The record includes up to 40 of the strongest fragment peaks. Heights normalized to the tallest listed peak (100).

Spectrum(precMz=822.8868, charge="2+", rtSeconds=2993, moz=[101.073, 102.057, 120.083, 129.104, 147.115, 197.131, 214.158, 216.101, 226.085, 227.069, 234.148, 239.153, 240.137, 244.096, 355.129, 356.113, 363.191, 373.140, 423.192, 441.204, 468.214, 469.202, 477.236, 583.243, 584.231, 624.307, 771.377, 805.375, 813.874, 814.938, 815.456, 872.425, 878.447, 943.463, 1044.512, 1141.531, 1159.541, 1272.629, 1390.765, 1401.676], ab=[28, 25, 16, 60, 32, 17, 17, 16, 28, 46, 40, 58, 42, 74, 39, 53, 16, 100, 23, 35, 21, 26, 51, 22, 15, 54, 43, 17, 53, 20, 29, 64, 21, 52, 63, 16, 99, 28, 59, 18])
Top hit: QDEIDTATFFNESK [firm]
Calculated monoisotopic mass: 1643.7315 Da
Precursor error: +16.7 ppm
Matched intensity: 78%
Bonds covered: 12 of 13
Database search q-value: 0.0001
From protein: Riboflavin biosynthesis protein (ribF, A0AAW9JS48)
Position in protein: 301-314
Stretches of unproven order: Q1-D2
Ions assigned: {"b3": 373.140, "y10": 1159.541, "b2": 244.096, "y7": 872.425, "y9": 1044.512, "y1-H2O": 129.104, "y5": 624.307, "precursor-H2O(2+)": 813.874, "b3-NH3": 356.113, "y8": 943.463, "y4": 477.236, "b2-NH3": 227.069, "y6": 771.377, "y2": 234.148, "b3-H2O": 355.129, "y1": 147.115, "a1": 101.073, "y11": 1272.629, "b2-H2O": 226.085, "b4-NH3": 469.202, "imm. E": 102.057, "b5-H2O": 583.243, "b4-H2O": 468.214, "y12": 1401.676, "y10-H2O": 1141.531, "a2": 216.101, "y3": 363.191, "imm. F": 120.083, "b5-NH3": 584.231}

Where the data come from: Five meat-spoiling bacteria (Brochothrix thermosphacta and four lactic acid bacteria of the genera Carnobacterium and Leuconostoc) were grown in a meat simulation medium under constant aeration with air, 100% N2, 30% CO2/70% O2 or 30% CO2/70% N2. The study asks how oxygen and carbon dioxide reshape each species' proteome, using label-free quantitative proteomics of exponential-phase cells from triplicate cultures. The sample: material: bacterial cells; medium: meat simulation medium; time: exponential growth phase. The peptides come from proteins digested with trypsin. The mass spectrometer used was Q Exactive HF-X, with HCD as the fragmentation method.